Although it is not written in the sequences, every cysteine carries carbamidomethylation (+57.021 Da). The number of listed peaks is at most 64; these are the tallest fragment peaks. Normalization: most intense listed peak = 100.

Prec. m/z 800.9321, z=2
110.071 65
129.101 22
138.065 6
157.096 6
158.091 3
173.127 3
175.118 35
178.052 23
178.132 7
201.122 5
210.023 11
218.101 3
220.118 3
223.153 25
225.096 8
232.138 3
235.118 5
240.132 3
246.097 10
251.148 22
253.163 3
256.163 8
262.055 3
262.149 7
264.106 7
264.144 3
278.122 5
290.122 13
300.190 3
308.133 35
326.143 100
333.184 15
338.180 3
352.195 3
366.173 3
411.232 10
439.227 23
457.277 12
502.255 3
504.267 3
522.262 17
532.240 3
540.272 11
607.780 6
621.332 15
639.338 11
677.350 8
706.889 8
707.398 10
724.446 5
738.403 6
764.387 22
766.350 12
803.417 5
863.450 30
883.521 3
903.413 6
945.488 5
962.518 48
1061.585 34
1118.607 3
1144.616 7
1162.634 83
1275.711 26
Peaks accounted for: y1 175.118; y3 333.184; y6 677.350; y7 764.387; y8 863.450; y9 962.518; y10 1061.585; y11 1162.634; y12 1275.711; y13++ 706.889; b3 326.143; b4 439.227; b5 540.272; b6 639.338; b7 738.403; y1-NH3 158.091; y9-NH3 945.488; y11-H2O 1144.616; b3-H2O 308.133; b5-H2O 522.262; b6-H2O 621.332; a4 411.232; internal TV-CO 173.127; internal TV 201.122; internal HI-CO 223.153; internal SH 225.096; internal HI 251.148; internal TVV 300.190; internal SHI 338.180; internal HIT 352.195; imm(H) 110.071
Leading candidate: TSHITVVVSSKEGTR (99%)
Mods: none
Molecular formula: C67H117N21O24
Calculated monoisotopic mass: 1599.8580 Da
Precursor error: -5.2 ppm
Intensity explained: 76%
Bonds covered: 10 of 14
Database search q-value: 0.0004
Protein: Large ribosomal subunit protein uL22 (rplV, Q9L0D5)
Location: 101-115
Precursor neutral mass: 1599.850 Da

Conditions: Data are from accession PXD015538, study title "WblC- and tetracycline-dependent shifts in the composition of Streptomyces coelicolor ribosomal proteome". Biological source: Streptomyces coelicolor A3(2). Enzyme: trypsin. Instrument used: Q Exactive. Fragmentation used: HCD.